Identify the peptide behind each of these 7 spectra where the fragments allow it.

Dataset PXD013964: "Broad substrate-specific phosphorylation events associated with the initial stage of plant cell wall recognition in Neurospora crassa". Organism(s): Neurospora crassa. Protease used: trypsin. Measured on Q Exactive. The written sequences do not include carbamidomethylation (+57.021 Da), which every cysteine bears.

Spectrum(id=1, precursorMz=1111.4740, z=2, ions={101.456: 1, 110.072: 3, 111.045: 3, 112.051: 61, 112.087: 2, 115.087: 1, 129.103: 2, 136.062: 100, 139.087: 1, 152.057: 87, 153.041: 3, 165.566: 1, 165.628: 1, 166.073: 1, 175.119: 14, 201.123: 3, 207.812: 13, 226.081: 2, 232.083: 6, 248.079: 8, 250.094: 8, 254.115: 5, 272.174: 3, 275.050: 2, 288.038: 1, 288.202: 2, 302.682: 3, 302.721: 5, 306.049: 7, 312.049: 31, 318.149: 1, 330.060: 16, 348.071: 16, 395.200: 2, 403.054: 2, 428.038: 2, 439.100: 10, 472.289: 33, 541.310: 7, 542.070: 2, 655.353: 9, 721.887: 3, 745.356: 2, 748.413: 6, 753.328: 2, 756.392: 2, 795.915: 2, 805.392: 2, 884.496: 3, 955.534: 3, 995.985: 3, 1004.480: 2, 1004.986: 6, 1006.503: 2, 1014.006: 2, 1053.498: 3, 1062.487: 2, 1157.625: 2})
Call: EVGNDS[Phospho]PSTTTATKNS[Phospho]PSLR (probable, 95%)
Mods: phosphorylation on S6 and phosphorylation on S16; Molecular formula: C83H142N26O41P2; Source protein: White collar 1 protein (wc-1, Q01371); Order not shown by the fragments: E1-T11, A12-K14, N15-S16, P17-S18
Assignments: 175.12 [y1], 288.20 [y2], 472.29 [y4], 753.33 [y6], 1053.50 [y9], 541.31 [y5-H3PO4], 655.35 [y6-H3PO4], 884.50 [y8-H3PO4], 955.53 [y9-H3PO4], 1157.63 [y11-H3PO4], 721.89 [y14-H3PO4²⁺], 805.39 [y15-H3PO4²⁺], 201.12 [a2], 1062.49 [precursor-H3PO4²⁺], 112.09 [imm R-NH3]

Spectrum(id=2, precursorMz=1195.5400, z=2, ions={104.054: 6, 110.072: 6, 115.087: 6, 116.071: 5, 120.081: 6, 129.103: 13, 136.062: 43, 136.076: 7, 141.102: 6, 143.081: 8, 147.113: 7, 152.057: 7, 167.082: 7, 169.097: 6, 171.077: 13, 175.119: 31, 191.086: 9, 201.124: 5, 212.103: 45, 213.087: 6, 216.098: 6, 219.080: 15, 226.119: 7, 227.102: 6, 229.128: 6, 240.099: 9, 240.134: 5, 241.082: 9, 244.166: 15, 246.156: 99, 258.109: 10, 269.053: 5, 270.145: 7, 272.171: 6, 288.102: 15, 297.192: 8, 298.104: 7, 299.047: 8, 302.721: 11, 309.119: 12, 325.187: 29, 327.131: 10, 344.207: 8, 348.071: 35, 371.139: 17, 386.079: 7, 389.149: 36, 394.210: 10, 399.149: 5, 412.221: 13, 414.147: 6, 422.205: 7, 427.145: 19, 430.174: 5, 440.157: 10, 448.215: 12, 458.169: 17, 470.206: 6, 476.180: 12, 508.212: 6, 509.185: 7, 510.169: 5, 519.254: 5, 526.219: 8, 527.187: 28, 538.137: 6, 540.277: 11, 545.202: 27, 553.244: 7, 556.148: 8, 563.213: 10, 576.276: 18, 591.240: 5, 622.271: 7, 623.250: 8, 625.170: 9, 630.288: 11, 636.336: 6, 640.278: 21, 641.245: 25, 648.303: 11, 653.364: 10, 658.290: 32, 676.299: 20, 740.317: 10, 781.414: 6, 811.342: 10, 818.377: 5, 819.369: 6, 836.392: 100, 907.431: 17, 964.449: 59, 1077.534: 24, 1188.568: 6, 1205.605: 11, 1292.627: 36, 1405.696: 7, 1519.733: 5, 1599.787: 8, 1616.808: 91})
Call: SMS[Phospho]TSSIPNISQLGAPYGASDAR (probable, 85%); SMSTS[Phospho]SIPNISQLGAPYGASDAR (outside chance, 5%); S[Phospho]MSTSSIPNISQLGAPYGASDAR (outside chance, 5%)
Too few site-determining ions to place the modification firmly.
Mods: phosphorylation on S3; Molecular formula: C96H157N28O39PS; Source protein: C2H2 transcription factor (NCU05064, Q7RXC0); Order not shown by the fragments: S1-M2, T4-I7, P8-N9, P16-Y17, S20-D21
Assignments for the first candidate: 175.12 [y1], 246.16 [y2], 448.22 [y4], 519.25 [y5], 576.28 [y6], 836.39 [y8], 907.43 [y9], 964.45 [y10], 1077.53 [y11], 1205.61 [y12], 1292.63 [y13], 1405.70 [y14], 1616.81 [y16], 219.08 [b2], 386.08 [b3], 229.13 [y2-NH3], 818.38 [y8-H2O], 819.37 [y8-NH3], 1188.57 [y12-NH3], 1599.79 [y16-NH3], 288.10 [b3-H3PO4], 389.15 [b4-H3PO4], 476.18 [b5-H3PO4], 556.15 [b5-H2O], 563.21 [b6-H3PO4], 676.30 [b7-H3PO4], 191.09 [a2], 141.10 [int. AP-CO], 169.10 [int. AP], 201.12 [int. SI], 212.10 [int. PN], 216.10 [int. SQ], 226.12 [int. GAP], 269.05 [int. S[Phospho]T], 299.05 [int. MS[Phospho]], 325.19 [int. IPN], 412.22 [int. SIPN], 540.28 [int. PNISQ], 591.24 [int. PYGASD], 653.36 [int. PNISQL], 104.05 [imm M], 136.08 [imm Y]

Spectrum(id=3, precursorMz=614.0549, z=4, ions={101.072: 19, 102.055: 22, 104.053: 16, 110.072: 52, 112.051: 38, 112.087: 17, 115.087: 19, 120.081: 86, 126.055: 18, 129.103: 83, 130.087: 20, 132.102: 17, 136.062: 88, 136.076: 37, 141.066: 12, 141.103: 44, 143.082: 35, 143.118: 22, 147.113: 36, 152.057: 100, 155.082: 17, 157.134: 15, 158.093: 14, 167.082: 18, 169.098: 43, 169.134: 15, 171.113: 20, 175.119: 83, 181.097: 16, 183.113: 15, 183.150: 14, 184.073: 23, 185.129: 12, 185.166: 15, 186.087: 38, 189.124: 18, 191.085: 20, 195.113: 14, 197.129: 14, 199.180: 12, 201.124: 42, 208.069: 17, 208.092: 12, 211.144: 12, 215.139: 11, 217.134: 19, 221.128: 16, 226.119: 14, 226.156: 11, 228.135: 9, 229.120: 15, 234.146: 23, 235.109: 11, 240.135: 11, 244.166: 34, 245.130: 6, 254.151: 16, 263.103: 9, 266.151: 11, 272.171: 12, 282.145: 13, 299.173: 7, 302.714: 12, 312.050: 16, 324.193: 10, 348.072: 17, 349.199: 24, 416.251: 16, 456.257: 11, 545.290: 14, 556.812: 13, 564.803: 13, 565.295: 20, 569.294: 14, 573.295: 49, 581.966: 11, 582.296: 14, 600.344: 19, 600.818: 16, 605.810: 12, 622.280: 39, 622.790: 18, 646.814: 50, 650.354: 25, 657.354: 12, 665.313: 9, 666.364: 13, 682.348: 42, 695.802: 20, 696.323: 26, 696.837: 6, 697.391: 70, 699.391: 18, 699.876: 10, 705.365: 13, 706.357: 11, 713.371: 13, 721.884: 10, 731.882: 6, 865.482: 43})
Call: AGSRERPS[Phospho]PPAGM[Oxidation]VVPAPPSPATK (probable, 85%)
Mods: phosphorylation on S8 and oxidation on M13; Molecular formula: C102H170N31O35PS; Source protein: Uncharacterized protein (NCU02972, Q1K949); Order not shown by the fragments: A1-R6, P7-G12, P16-A17, P19-S20, P21-T23
Assignments: 147.11 [y1], 416.25 [y4], 600.34 [y6], 697.39 [y7], 349.20 [y7²⁺], 865.48 [y9], 657.35 [b6], 622.28 [b12²⁺], 695.80 [b13²⁺], 129.10 [y1-H2O], 130.09 [y1-NH3], 573.30 [b12-H3PO4²⁺], 646.81 [b13-H3PO4²⁺], 101.07 [a2], 102.06 [imm E], 104.05 [imm M], 112.09 [imm R-NH3]

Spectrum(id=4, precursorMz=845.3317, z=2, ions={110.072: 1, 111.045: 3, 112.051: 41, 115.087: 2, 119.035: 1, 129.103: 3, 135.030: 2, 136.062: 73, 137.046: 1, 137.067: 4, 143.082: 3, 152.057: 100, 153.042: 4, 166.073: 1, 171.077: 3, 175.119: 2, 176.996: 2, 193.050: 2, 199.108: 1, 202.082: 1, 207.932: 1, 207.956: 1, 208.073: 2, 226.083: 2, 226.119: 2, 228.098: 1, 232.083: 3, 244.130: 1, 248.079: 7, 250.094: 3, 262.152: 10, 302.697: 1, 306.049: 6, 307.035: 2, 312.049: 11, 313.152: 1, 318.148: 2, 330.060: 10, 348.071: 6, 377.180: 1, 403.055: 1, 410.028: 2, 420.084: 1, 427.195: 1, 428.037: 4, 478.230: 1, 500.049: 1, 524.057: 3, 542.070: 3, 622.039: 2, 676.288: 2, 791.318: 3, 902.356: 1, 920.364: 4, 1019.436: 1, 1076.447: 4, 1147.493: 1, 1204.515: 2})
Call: AATSGGAGVEDS[Phospho]ETDSR (probable, 85%)
Mods: phosphorylation on S12; Molecular formula: C61H101N20O34P; Source protein: Chromatin modification-related protein eaf6 (eaf6, Q7SDW6); Order not shown by the fragments: S4-E13
Assignments: 175.12 [y1], 262.15 [y2], 377.18 [y3], 478.23 [y4], 143.08 [b2], 244.13 [b3], 676.29 [y6-H3PO4], 791.32 [y7-H3PO4], 920.36 [y8-H3PO4], 1019.44 [y9-H3PO4], 1076.45 [y10-H3PO4], 1147.49 [y11-H3PO4], 1204.52 [y12-H3PO4], 226.12 [b3-H2O], 313.15 [b4-H2O], 427.20 [b6-H2O], 115.09 [a2]

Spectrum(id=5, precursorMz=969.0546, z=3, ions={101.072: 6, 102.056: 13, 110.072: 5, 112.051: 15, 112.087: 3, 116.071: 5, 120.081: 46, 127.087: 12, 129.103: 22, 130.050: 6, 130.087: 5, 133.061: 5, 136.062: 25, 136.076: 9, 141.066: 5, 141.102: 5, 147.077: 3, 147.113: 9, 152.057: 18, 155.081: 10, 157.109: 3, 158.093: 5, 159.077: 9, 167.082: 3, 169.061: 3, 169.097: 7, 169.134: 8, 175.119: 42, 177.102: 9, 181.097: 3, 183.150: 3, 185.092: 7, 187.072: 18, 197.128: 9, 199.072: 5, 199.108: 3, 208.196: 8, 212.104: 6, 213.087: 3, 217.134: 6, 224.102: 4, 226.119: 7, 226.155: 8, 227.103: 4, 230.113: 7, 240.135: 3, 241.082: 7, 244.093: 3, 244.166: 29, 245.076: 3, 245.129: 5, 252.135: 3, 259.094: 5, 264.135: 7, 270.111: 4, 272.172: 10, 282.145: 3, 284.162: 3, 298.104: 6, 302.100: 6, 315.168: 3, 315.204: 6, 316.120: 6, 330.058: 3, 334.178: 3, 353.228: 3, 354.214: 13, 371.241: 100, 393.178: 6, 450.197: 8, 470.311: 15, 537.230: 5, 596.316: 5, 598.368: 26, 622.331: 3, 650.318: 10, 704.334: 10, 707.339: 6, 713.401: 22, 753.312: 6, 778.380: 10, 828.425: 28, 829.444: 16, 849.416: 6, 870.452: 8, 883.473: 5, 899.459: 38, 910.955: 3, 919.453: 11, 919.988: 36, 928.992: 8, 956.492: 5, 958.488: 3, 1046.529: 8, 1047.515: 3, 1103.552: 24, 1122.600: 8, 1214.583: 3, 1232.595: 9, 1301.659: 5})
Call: GPPSES[Phospho]LGAAS[Phospho]EDEGEEGFADDQVPVR (uncertain, 55%); GPPS[Phospho]ESLGAAS[Phospho]EDEGEEGFADDQVPVR (uncertain, 45%)
Too few site-determining ions to place the modification firmly.
Source protein: DNA replication licensing factor MCM6 (NCU05194, Q7S9D8)
Assignments for the first candidate: 175.12 [y1], 371.24 [y3], 470.31 [y4], 598.37 [y5], 713.40 [y6], 828.43 [y7], 899.46 [y8], 1046.53 [y9], 1103.55 [y10], 1232.60 [y11], 155.08 [b2], 252.14 [b3], 157.11 [y1-H2O], 158.09 [y1-NH3], 353.23 [y3-H2O], 354.21 [y3-NH3], 1214.58 [y11-H2O], 450.20 [b5-H2O], 537.23 [b6-H3PO4], 650.32 [b7-H3PO4], 707.34 [b8-H3PO4], 778.38 [b9-H3PO4], 849.42 [b10-H3PO4], 127.09 [a2], 159.08 [int. EG-CO], 167.08 [int. PS-H2O], 169.06 [int. EG-H2O], 169.13 [int. VP-CO], 185.09 [int. PS], 187.07 [int. EG], 197.13 [int. VP], 241.08 [int. EE-H2O], 244.09 [int. DQ], 245.08 [int. ED], 259.09 [int. EE], 264.14 [int. PPS-H2O], 282.15 [int. PPS], 302.10 [int. DEG], 101.07 [imm Q], 102.06 [imm E], 112.09 [imm R-NH3], 120.08 [imm F]

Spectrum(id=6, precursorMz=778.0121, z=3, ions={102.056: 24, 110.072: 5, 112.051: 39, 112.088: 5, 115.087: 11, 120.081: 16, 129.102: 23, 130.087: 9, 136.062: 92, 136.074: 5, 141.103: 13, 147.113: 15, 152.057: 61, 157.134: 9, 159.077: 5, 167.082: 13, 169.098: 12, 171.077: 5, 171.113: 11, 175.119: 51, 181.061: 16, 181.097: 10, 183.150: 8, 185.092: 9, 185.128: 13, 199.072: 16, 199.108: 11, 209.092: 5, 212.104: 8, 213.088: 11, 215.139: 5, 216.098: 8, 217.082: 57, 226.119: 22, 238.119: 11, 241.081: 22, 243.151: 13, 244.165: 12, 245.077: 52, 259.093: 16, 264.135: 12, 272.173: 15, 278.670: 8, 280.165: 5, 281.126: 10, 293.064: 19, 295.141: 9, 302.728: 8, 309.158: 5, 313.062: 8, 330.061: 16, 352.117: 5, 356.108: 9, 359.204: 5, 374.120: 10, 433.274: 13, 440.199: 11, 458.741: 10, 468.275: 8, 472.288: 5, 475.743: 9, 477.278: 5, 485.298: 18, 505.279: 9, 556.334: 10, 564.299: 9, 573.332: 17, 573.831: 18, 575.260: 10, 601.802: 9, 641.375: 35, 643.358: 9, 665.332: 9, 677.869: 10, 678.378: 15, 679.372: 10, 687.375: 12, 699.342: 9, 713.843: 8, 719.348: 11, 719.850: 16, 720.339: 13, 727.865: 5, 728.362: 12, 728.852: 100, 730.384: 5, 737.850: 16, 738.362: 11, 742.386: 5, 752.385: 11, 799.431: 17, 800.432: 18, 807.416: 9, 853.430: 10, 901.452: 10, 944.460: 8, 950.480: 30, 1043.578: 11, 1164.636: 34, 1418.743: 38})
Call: MT[Phospho]PQPGAS[Phospho]PIIEPTSTSQTTK (probable, 90%)
Mods: phosphorylation on T2 and phosphorylation on S8; Molecular formula: C92H156N24O40P2S; Source protein: Transcription factor Iwr1 domain-containing protein (NCU06248, Q7SBQ9); Order not shown by the fragments: M1-T2, P3-E12, S15-T16, S17-T20
Assignments: 147.11 [y1], 564.30 [y5], 752.39 [y7], 853.43 [y8], 950.48 [y9], 475.74 [y9²⁺], 313.06 [b2], 129.10 [y1-H2O], 130.09 [y1-NH3], 440.20 [b4-H3PO4], 102.06 [imm E]

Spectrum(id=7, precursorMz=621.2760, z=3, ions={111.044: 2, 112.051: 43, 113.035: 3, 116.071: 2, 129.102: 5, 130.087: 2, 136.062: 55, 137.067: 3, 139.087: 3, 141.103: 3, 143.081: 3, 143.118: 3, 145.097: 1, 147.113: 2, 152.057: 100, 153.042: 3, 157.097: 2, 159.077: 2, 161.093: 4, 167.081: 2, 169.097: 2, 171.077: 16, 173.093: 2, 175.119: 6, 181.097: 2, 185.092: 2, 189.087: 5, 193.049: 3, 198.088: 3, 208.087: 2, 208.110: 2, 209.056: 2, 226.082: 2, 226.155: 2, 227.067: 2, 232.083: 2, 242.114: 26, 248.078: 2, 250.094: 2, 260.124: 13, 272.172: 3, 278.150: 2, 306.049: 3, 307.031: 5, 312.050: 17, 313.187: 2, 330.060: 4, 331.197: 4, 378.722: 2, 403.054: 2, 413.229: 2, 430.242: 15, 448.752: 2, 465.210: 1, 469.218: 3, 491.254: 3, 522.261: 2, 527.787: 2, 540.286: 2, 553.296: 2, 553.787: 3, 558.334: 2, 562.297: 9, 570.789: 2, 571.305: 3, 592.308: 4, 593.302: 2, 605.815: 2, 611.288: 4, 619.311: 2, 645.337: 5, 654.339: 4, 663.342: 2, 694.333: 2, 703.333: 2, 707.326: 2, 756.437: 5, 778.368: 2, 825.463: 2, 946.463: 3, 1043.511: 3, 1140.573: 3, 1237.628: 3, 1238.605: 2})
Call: TSAVPSS[Phospho]TGAS[Phospho]PTKPSAR (uncertain, 55%); TSAVPS[Phospho]STGAS[Phospho]PTKPSAR (uncertain, 40%)
Too few site-determining ions to place the modification firmly.
Source protein: ELK domain-containing protein (NCU04826, Q7S6K9)
Assignments for the first candidate: 175.12 [y1], 430.24 [y4], 558.33 [y5], 756.44 [y7], 378.72 [y7²⁺], 189.09 [b2], 260.12 [b3], 825.46 [y8-H3PO4], 413.23 [y8-H3PO4²⁺], 448.75 [y9-H3PO4²⁺], 527.79 [y11-H3PO4²⁺], 611.29 [y12-H3PO4²⁺], 703.33 [y14-H3PO4²⁺], 171.08 [b2-H2O], 242.11 [b3-H2O], 161.09 [a2], 313.19 [int. KPS]